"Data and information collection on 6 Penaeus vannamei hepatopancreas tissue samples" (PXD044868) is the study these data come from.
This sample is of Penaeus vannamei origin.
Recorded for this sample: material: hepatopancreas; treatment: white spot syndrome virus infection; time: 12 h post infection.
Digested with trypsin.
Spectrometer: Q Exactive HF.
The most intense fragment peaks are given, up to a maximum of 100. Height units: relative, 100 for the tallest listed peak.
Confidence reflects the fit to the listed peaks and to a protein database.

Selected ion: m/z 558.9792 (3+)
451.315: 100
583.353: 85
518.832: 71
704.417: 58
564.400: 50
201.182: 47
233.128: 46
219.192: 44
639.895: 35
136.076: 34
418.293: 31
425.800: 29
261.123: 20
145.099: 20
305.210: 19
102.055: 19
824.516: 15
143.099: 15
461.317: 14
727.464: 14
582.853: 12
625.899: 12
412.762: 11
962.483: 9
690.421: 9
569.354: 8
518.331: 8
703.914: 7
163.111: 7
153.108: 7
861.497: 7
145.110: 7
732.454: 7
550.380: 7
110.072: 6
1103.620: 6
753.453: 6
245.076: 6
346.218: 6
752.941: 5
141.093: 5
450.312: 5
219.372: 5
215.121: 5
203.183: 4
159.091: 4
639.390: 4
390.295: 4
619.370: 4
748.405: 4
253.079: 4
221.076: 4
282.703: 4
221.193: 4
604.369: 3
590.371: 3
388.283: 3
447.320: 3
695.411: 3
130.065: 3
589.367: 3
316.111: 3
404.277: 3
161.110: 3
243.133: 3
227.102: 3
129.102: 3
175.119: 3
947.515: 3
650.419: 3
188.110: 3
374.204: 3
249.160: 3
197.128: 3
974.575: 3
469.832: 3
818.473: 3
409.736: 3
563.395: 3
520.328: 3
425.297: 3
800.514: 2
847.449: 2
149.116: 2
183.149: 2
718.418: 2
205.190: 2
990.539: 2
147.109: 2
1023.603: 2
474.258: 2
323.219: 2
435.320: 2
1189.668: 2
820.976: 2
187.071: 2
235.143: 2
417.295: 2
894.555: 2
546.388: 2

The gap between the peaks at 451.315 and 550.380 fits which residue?
The distance between the peaks is 99.065, which fits the residue mass of valine (V), 99.068.

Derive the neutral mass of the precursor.
1673.916 Da, i.e. (m/z − 1.00728) × 3.

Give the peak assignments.
- y1, 451.315
- Y immonium, 136.076
- b1, 418.293
- cleaved tag, 305.210
- E immonium, 102.055
- b5, 962.483
- a3, 690.421
- y2, 550.380
- W immonium, 159.091
- a1, 390.295
- b2, 604.369
- b4, 847.449
- b3, 718.418

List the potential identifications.
[+304.2054]-LWNEDYVK[+304.2054] (confident)

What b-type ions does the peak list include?
b1, b2, b3, b4 and b5.

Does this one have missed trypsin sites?
Zero missed sites.